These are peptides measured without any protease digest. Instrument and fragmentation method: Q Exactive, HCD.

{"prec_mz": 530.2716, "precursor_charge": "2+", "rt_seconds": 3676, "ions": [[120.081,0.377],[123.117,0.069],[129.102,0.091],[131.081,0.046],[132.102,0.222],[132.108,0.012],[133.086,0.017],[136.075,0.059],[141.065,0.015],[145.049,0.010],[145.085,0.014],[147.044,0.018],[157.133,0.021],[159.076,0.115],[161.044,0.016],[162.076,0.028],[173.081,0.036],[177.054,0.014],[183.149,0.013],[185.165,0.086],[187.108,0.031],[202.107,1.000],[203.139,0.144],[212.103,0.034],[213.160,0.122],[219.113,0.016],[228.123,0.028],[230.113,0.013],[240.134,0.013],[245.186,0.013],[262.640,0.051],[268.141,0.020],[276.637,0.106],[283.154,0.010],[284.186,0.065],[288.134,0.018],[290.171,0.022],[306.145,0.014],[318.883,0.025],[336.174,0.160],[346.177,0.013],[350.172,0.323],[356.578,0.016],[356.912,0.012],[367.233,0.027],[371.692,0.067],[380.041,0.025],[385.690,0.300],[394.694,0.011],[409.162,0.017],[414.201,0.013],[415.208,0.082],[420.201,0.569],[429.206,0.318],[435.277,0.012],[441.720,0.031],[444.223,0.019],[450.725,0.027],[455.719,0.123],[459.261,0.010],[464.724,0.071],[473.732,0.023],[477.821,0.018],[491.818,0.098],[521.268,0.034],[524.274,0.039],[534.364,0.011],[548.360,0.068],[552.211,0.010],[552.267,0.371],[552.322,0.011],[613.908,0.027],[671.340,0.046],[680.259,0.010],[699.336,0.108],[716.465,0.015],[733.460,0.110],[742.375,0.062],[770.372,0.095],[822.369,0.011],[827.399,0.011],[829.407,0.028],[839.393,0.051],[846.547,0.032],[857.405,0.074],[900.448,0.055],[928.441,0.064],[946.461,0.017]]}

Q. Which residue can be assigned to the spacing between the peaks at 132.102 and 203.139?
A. The residue matching the gap of 71.037 is alanine (A), residue mass 71.037.

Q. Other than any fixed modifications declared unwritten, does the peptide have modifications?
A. Yes, the peptide has cyclisation to pyroglutamate on the N-terminus.

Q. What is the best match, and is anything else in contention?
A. [Gln->pyro-Glu]-QRFHFASAL
P(correct): 99%

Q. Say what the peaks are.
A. immonium F (120.081), AS-CO internal (131.081), y(1) (132.102), AS-H2O internal (141.065), AS internal (159.076), y(2) (203.139), ASA-H2O internal (212.103), FA internal (219.113), ASA internal (230.113), b(2) (268.141), b(4)++ (276.637), FAS-H2O internal (288.134), y(3) (290.171), FAS internal (306.145), b(5)++ (350.172), b(6)++ (385.690), b(3) (415.208), b(7)-H2O++ (420.201), b(7)++ (429.206), b(8)-H2O++ (455.719), b(8)++ (464.724), p-H2O++ (521.268), a(4) (524.274), b(4) (552.267), a(5) (671.340), b(5) (699.336), a(6) (742.375), b(6) (770.372), a(7) (829.407), b(7)-H2O (839.393), b(7) (857.405), a(8) (900.448), b(8) (928.441)

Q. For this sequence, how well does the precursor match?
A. Compared with the calculated m/z (530.2722), the error amounts to -1.1 ppm.

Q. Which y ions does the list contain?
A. y1, y2 and y3.

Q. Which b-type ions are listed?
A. b2, b3, b4, b5, b6, b7 and b8.